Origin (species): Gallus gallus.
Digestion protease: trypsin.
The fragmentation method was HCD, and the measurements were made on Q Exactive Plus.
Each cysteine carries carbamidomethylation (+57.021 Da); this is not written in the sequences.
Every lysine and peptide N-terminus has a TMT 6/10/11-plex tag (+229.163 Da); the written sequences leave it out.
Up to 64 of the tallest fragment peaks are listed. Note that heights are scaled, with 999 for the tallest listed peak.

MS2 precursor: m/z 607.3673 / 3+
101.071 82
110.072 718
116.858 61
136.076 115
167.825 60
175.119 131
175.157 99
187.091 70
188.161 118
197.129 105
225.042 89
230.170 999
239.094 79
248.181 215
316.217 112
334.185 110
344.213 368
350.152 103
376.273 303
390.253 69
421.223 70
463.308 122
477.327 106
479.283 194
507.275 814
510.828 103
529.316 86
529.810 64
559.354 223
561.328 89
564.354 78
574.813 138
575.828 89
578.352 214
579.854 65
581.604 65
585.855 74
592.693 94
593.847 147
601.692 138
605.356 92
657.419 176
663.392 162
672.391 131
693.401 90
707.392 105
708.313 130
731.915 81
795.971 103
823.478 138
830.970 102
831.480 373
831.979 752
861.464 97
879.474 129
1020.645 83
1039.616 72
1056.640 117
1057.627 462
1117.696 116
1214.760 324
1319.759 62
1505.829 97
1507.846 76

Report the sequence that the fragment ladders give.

The neutral mass calculated from the precursor m/z 607.3673 and charge 3+ is 1819.080 Da.

y series | from C-terminus | start H2O + H+ (19.018):
y1 376.273: +357.255 = K(+229.16)
y2 477.327: +101.054 = T
y(n) 663.392: +186.065 = possibly W, or A + D, or E + G
y(n) 1020.645: +357.253 = K(+229.16)
y(n) 1117.696: +97.051 = P
y(n) 1214.760: +97.064 = P
From the final y ion to the full peptide (MH+): 605.33 = an unread stretch

Stepping through the b ions from the N-terminus, beginning from a proton (1.007):
b1 344.213: +343.206 = N with the terminal +229.16
b2 507.275: +163.062 = Y

The complement of y 1214.760 lies 99.06 from b 507.275: V

Reading, N- to C-terminus: NYVPPK{186.065}TK (unresolved stretches are given as masses).

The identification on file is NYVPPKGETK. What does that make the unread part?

Gap 186.065 -> GE (186.064)
Total: 1819.081 Da calculated, 1819.080 Da from the precursor.

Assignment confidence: near certain
What each peak is:
mz,ion
136.076,imm. Y
230.170,whole tag
316.217,a1
344.213,b1
376.273,y1
477.327,y2
479.283,a2
507.275,b2
510.828,y5++
559.354,y6++
578.352,a3
601.692,parent-NH3+++
657.419,y8++
663.392,y4
672.391,b8++
1020.645,y5
1117.696,y6
1214.760,y7